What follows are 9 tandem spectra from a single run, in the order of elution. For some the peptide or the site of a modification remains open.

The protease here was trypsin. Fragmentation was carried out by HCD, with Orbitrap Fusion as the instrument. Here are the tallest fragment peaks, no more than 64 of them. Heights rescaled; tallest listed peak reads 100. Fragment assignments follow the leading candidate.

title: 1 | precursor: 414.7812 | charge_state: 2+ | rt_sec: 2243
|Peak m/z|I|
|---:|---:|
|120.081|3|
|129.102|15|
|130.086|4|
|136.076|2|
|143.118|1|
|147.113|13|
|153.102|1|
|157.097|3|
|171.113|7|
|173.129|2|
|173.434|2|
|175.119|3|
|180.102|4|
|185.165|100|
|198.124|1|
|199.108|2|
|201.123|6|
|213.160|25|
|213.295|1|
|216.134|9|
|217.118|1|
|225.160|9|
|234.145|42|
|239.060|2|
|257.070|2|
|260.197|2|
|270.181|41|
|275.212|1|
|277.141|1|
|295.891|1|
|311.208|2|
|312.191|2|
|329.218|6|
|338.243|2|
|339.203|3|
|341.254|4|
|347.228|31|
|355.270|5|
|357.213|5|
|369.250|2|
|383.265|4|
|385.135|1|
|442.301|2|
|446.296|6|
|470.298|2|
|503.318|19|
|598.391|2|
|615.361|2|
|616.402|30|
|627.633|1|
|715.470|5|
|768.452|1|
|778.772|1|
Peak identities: 147.113 y1 +K, 234.145 y2 +S, 347.228 y3 +L, 446.296 y4 +V, 503.318 y5 +G, 616.402 y6 +L, 715.470 y7 +V, 213.160 b2 +LV, 383.265 b4 +LG, 129.102 y1-H2O, 130.086 y1-NH3, 216.134 y2-H2O, 217.118 y2-NH3, 329.218 y3-H2O, 598.391 y6-H2O, 185.165 a2, 355.270 a4, 143.118 internal-LG-CO, 157.097 internal-GV, 171.113 internal-LG, 173.129 internal-LS-CO, 201.123 internal-LS, 270.181 internal-VLG, 357.213 internal-GVLS, 369.250 internal-VLGV
Top candidate: LVLGVLSK (tentative, 50%); alternatively LVIGVISK (tentative, 50%)
These differ only by I and L, which have the same mass.

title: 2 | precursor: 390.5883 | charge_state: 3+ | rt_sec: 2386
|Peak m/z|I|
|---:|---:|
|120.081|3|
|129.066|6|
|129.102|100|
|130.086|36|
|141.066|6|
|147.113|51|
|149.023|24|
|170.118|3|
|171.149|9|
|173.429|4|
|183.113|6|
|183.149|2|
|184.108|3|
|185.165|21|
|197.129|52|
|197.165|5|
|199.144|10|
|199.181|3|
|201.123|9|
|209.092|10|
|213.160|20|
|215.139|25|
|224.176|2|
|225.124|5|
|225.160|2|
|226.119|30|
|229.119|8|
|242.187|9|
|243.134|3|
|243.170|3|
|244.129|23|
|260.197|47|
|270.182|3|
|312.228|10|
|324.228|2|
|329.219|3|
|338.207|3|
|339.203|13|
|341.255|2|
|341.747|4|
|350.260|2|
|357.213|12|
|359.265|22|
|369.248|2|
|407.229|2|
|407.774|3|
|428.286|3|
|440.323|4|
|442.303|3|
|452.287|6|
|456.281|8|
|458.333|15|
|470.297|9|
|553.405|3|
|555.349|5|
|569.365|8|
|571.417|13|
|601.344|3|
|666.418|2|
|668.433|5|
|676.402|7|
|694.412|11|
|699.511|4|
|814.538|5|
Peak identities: 147.113 y1 +K, 260.197 y2 +L, 359.265 y3 +V, 458.333 y4 +V, 571.417 y5 +L, 699.511 y6 +K, 350.260 y6(2+), 814.538 y7 +D, 407.774 y7(2+), 243.134 b2 +EL, 129.102 y1-H2O, 130.086 y1-NH3, 242.187 y2-H2O, 243.170 y2-NH3, 341.255 y3-H2O, 440.323 y4-H2O, 341.747 y6-NH3(2+), 225.124 b2-H2O, 338.207 b3-H2O, 694.412 b6-H2O, 215.139 a2, 312.228 internal-LVV, 357.213 internal-LDK, 456.281 internal-DKLV, 470.297 internal-LLDK
Top candidate: ELLDKLVVLK (confident, 99%)
PTMs: none
Formula: C55H100N12O15
Calculated monoisotopic mass: 1168.7431 Da
Order not fixed by the main ion series: E1-L2

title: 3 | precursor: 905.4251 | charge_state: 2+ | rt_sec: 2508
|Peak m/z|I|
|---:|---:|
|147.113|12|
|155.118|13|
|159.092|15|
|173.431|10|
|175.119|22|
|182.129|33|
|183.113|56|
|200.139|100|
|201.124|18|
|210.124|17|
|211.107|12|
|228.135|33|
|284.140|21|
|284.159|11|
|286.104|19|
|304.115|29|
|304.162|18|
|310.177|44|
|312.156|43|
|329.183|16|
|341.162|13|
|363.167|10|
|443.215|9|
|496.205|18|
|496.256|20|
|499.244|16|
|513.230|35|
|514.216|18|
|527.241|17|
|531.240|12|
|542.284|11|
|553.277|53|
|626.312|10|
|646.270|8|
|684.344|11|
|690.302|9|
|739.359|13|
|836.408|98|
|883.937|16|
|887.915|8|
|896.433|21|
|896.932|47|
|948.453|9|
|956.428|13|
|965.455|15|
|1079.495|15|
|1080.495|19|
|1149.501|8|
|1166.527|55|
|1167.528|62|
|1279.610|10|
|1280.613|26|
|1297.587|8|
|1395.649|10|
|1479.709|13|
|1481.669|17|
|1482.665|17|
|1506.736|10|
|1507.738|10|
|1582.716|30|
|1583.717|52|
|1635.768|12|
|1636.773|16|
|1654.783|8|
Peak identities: 147.113 y1 +K, 310.177 y2 +Y, 496.256 y3 +W, 553.277 y4 +G, 739.359 y5 +W, 836.408 y6 +P, 965.455 y7 +E, 1079.495 y8 +N, 1166.527 y9 +S, 1279.610 y10 +I, 1481.669 y12 +SD, 1582.716 y13 +T, 228.135 b2 +QV, 329.183 b3 +T, 531.240 b5 +SD, 1149.501 y9-NH3, 210.124 b2-H2O, 211.107 b2-NH3, 312.156 b3-NH3, 513.230 b5-H2O, 514.216 b5-NH3, 626.312 b6-H2O, 956.428 b9-H2O, 1482.665 b13-H2O, 200.139 a2, 183.113 internal-VT-H2O, 201.124 internal-VT, 284.140 internal-PW, 286.104 internal-TSD-H2O, 304.115 internal-TSD, 341.162 internal-PWG, 527.241 internal-PWGW, 690.302 internal-PWGWY, 159.092 W immonium, 1080.495 y8 13C, 1167.528 y9 13C, 1583.717 y13 13C
Top candidate: QVTSDISNEPWGWYK (confident, 99%)
PTMs: none
Formula: C83H116N20O26
Calculated monoisotopic mass: 1808.8370 Da
Order not fixed by the main ion series: Q1-V2, S4-D5

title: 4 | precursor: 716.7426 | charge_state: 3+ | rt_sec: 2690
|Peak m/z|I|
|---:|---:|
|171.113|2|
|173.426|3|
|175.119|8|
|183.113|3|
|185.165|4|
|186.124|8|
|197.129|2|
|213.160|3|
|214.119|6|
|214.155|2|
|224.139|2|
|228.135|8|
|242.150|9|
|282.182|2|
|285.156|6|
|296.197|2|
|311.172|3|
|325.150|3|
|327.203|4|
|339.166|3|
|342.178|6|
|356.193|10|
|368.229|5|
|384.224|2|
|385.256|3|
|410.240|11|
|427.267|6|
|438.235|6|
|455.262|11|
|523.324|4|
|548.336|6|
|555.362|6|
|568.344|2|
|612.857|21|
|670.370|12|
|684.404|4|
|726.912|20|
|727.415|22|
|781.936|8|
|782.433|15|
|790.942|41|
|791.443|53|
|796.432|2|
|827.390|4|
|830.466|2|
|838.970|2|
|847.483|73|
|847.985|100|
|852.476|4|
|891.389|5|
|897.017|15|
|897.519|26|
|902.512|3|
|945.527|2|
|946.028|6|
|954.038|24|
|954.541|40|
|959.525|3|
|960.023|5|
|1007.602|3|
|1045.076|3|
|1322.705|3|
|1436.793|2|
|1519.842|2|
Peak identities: 175.119 y1 +R, 385.256 y3 +PL, 555.362 y5 +GL, 684.404 y6 +E, 548.336 y10(2+), 612.857 y11(2+) +E, 670.370 y12(2+) +D, 726.912 y13(2+) +I, 790.942 y14(2+) +Q, 847.483 y15(2+) +I, 897.017 y16(2+) +V, 954.038 y17(2+) +N, 242.150 b3 +AGI, 356.193 b4 +N, 455.262 b5 +V, 568.344 b6 +I, 368.229 y3-NH3, 1007.602 y9-NH3, 1322.705 y12-NH3, 781.936 y14-H2O(2+), 782.433 y14-NH3(2+), 838.970 y15-NH3(2+), 945.527 y17-NH3(2+), 224.139 b3-H2O, 339.166 b4-NH3, 438.235 b5-NH3, 214.155 a3, 427.267 a5, 171.113 internal-GI, 185.165 internal-VI-CO, 186.124 internal-NV-CO, 213.160 internal-VI, 214.119 internal-NV, 228.135 internal-IN, 285.156 internal-GIN, 327.203 internal-INV, 384.224 internal-GINV, 727.415 y13(2+) 13C, 791.443 y14(2+) 13C, 847.985 y15(2+) 13C, 897.519 y16(2+) 13C, 954.541 y17(2+) 13C
Top candidate: AGINVIQIDEAALREGLPLR (confident, 99%)
PTMs: none
Formula: C94H162N28O29
Calculated monoisotopic mass: 2147.2063 Da
Order not fixed by the main ion series: A1-I3, A11-R14, G16-L17, P18-L19

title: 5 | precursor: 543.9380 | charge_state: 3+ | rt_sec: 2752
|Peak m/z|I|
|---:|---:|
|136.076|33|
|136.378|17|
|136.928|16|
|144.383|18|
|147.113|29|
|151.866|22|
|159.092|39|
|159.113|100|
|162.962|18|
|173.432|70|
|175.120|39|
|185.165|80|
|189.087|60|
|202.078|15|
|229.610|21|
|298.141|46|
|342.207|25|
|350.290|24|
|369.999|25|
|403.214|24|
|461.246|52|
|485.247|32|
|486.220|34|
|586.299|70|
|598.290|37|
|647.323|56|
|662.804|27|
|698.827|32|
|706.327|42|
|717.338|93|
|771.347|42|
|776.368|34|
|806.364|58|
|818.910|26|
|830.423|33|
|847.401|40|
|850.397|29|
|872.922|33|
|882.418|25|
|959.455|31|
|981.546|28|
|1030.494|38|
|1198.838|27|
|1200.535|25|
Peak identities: no assignments
Top candidate: not identified

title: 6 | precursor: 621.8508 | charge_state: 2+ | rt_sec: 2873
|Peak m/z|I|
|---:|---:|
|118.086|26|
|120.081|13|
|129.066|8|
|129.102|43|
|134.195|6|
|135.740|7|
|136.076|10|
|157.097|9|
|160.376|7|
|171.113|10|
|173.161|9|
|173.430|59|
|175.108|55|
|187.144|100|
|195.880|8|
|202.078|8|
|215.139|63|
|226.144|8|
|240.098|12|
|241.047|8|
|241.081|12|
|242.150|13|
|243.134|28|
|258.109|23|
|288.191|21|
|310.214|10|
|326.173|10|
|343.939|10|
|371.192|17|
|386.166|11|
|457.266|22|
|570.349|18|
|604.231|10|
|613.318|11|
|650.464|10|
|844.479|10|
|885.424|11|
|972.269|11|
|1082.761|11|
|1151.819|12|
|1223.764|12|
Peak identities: 118.086 y1 +V, 175.108 y2 +G, 288.191 y3 +L, 215.139 b2 +TI, 457.266 b4 +LE, 570.349 b5 +L, 157.097 y2-H2O, 310.214 b3-H2O, 187.144 a2, 171.113 internal-LG, 240.098 internal-QE-H2O, 242.150 internal-LQ, 243.134 internal-LE, 258.109 internal-QE, 371.192 internal-ELQ, 386.166 internal-QEQ
Top candidate: TILELQEQLGV (fairly confident, 95%)
PTMs: none
Formula: C55H95N13O19
Calculated monoisotopic mass: 1241.6867 Da
Order not fixed by the main ion series: T1-I2, L3-E4, Q6-Q8

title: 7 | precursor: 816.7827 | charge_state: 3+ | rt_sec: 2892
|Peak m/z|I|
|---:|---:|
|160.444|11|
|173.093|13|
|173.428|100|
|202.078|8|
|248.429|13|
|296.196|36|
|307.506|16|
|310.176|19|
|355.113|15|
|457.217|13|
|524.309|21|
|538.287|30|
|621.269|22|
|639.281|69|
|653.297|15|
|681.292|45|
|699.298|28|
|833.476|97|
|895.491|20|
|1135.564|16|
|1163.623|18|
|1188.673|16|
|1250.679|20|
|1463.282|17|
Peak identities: no assignments
Top candidate: unidentified

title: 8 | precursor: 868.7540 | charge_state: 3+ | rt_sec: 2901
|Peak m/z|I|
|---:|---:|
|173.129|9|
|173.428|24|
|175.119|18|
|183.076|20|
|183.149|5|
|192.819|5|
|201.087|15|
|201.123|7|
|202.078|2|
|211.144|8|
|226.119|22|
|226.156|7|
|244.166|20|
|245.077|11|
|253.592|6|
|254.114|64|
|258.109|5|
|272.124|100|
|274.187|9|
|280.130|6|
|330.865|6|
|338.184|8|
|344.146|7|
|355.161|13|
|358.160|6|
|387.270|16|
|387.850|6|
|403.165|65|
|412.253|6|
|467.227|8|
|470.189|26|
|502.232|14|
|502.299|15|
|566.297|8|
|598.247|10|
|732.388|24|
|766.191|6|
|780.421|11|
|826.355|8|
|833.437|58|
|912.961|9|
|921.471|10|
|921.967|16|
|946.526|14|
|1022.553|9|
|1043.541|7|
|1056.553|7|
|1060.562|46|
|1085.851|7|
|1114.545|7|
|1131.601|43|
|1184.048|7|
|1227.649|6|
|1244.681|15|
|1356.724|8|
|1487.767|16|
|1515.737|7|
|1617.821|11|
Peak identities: no assignments
Top candidate: not identified

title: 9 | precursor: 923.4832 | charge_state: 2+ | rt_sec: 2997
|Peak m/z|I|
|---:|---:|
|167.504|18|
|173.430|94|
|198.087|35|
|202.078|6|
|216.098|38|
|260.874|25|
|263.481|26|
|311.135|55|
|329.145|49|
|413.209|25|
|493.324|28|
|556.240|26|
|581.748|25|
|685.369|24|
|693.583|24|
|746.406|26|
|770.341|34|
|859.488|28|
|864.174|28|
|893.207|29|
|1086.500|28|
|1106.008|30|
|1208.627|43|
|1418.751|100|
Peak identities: 746.406 y8, 859.488 y9 +L, 1418.751 y14, 329.145 b3 +[Acetyl]-ATN, 311.135 b3-H2O
Top candidate: [Acetyl]-ATNVPLSDFLATAVDAAK (fairly confident, 90%)
PTMs: acetylation on the N-terminus
Formula: C82H132N20O28
Calculated monoisotopic mass: 1844.9520 Da
Order not fixed by the main ion series: A1-N3, P5-F9, A11-K18